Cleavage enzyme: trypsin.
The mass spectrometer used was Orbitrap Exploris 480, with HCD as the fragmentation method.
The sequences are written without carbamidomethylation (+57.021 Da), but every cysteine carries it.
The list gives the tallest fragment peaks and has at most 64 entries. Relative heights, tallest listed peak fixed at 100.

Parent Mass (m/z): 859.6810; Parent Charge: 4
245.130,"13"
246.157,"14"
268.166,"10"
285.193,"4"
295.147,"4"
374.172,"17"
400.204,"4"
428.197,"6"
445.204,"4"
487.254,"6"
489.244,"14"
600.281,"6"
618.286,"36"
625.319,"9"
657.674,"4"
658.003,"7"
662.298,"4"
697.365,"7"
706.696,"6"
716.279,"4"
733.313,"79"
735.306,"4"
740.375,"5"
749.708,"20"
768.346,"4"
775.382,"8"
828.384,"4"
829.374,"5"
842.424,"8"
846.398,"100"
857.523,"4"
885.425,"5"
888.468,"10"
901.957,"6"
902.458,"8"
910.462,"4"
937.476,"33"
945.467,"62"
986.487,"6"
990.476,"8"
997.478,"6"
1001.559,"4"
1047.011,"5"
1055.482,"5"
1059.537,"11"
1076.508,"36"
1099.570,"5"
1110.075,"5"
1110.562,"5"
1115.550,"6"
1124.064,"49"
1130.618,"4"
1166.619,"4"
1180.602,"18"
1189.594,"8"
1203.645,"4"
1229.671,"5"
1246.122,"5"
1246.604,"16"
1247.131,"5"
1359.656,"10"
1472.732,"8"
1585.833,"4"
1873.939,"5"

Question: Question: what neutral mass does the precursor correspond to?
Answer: 3434.695 Da, obtained as 4 × (m/z − 1.00728).

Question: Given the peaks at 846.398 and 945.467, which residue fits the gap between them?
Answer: The residue mass of valine (V) is 99.068, which matches the gap of 99.069.

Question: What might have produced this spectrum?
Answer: GPLCSFLILNNIHHGEAPFEIMVIDENEAR
Estimated confidence: 99%

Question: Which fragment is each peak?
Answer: 246.157 is y2 | 489.244 is y4 | 618.286 is y5 | 733.313 is y6 | 846.398 is y7 | 945.467 is y8 | 1076.508 is y9 | 1189.594 is y10 | 268.166 is b3 | 428.197 is b4 | 662.298 is b6 | 775.382 is b7 | 888.468 is b8 | 1001.559 is b9 | 901.957 is b16++ | 1873.939 is b17 | 937.476 is b17++ | 625.319 is b17+++ | 657.674 is b18+++ | 1059.537 is b19++ | 706.696 is b19+++ | 1124.064 is b20++ | 749.708 is b20+++ | 1180.602 is b21++ | 1246.122 is b22++ | 600.281 is y5-H2O | 828.384 is y7-H2O | 829.374 is y7-NH3 | 1115.550 is b20-NH3++ | 400.204 is a4 | 245.130 is int. PF | 374.172 is int. PFE | 487.254 is int. PFEI | 658.003 is b18+++ isotope | 902.458 is b16++ isotope

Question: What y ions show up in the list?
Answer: y2, y4, y5, y6, y7, y8, y9 and y10.

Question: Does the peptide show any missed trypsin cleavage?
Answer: The peptide contains none.

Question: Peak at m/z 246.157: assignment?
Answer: At m/z 246.157: y2, corresponding to the last 2 residues (AR), charge 1+.